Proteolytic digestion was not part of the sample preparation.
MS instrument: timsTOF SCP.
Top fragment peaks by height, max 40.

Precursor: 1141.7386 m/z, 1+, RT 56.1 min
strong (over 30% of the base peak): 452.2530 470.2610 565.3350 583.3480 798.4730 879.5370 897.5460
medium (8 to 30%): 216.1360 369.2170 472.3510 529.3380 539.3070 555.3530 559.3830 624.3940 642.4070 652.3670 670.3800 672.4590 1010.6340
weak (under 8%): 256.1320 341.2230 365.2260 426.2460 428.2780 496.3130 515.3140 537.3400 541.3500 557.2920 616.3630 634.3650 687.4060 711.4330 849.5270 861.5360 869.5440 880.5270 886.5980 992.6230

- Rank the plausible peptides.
  SPALTISKVLL 0.99

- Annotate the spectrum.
  472.3510,y4
559.3830,y5 +S
672.4590,y6 +I
886.5980,y8 +LT
256.1320,b3 +SPA
369.2170,b4 +L
470.2610,b5 +T
583.3480,b6 +I
670.3800,b7 +S
798.4730,b8 +K
897.5460,b9 +V
1010.6340,b10 +L
452.2530,b5-H2O
565.3350,b6-H2O
652.3670,b7-H2O
879.5370,b9-H2O
880.5270,b9-NH3
992.6230,b10-H2O
341.2230,a4
555.3530,a6
869.5440,a9
216.1360,internal-SK
496.3130,internal-PALTI

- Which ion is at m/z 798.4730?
  m/z 798.4730 corresponds to b8, i.e. the first 8 residues (SPALTISK), charge 1+.

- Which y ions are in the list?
  y4, y5, y6 and y8.